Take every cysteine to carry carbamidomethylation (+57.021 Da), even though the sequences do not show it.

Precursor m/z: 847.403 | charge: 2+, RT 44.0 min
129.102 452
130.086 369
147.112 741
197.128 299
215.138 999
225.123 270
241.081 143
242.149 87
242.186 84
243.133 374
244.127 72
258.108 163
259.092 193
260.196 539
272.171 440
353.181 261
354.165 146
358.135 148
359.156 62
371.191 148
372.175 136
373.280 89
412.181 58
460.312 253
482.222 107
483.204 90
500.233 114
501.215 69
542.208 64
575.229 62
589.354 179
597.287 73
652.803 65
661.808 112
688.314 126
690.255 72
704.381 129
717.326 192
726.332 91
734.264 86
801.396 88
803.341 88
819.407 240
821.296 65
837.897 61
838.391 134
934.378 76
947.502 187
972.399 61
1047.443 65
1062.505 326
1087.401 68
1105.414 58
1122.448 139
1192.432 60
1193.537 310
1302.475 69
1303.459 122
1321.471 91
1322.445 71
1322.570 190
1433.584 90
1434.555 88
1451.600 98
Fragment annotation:
- y1 +K, 147.112
- y2 +I, 260.196
- y3 +L, 373.280
- y4 +S, 460.312
- y5 +E, 589.354
- y6 +D, 704.381
- y7 +D, 819.407
- y8 +K, 947.502
- y10^2+ +MD, 597.287
- y11^2+ +E, 661.808
- b2 +EL, 243.133
- b3 +Q, 371.191
- b4 +E, 500.233
- y1-18, 129.102
- y1-17, 130.086
- y2-18, 242.186
- y7-18, 801.396
- y11-18^2+, 652.803
- y12-17^2+, 717.326
- b2-18, 225.123
- b3-18, 353.181
- b3-17, 354.165
- b4-18, 482.222
- b4-17, 483.204
- b8-17, 972.399
- a2, 215.138
- p-18^2+, 837.897
- p-17^2+, 838.391
- internal-LQ, 242.149
- internal-DK, 244.127
- internal-QE, 258.108
- internal-DKD, 359.156
Proposed peptides:
1. ELQEMDKDDESLIK picked at isotope +1, probability 0.85
2. other, probability 0.15
Modified residues: none
Elemental formula: C70H117N17O29S
Theoretical neutral mass: 1691.7924 Da
Precursor neutral mass: 1692.791 Da (M+1 peak)
Order taken from the database: E1-L2, M5-D6

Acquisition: The sample was prepared from Homo sapiens. Sample details: clinical group: histologically normal; time: adult; material: CD8+ T cells; extract: basic reversed-phase peptide fractionation; method: basic reversed-phase fractionation, LTQ Orbitrap Elite; fraction: 16. Proteins were proteolysed with trypsin. Tandem mass spectra were obtained by HCD.